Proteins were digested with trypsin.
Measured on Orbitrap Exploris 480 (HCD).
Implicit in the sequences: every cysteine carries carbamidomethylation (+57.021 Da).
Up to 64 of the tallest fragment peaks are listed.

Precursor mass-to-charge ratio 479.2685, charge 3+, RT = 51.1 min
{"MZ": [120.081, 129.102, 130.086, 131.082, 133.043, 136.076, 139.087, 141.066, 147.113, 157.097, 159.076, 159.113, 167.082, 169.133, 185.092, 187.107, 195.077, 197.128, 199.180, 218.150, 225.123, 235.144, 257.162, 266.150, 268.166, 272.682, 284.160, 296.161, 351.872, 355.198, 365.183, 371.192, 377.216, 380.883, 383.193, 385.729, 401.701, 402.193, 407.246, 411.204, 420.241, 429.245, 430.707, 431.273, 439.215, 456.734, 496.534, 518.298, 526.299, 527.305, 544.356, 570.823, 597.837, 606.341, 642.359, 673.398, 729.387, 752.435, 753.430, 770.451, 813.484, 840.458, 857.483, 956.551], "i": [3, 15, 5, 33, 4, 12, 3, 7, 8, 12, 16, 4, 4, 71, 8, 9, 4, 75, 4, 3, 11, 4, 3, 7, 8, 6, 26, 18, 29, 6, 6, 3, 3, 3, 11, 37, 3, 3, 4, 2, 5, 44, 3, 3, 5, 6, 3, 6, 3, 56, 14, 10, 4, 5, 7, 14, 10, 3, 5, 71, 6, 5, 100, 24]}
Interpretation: [-18.0106]-ELASPVSPELRQK - moderate
Neutral mass: 1434.784 Da
Matched peaks:
y7+ 857.48
a2+ 197.13
y6+ 770.45
y9++ 527.31
y7++ 429.25
y6++ 385.73
int AS-CO 131.08
int SPV 284.16
y8+ 956.55
b3+ 296.16
int AS 159.08
y1-H2O+ 129.10
y4+ 544.36
y5+ 673.40
int SP-CO 157.10
b4+ 383.19
b2+ 225.12
y10++ 570.82
int VS 187.11
a3+ 268.17
int SP 185.09
y1+ 147.11
int SPV-H2O 266.15
int AS-H2O 141.07
y9-H2O++ 518.30
y4++ 272.68
a4+ 355.20
b4-H2O+ 365.18
y7-NH3+ 840.46
y7-H2O++ 420.24
y1-NH3+ 130.09
y11++ 606.34
y6-NH3+ 753.43
int VS-CO 159.11
int SP-H2O 167.08
y3+ 431.27
y10+++ 380.88
int SPVS 371.19
y6-NH3++ 377.22
y2-H2O+ 257.16
y6-H2O+ 752.44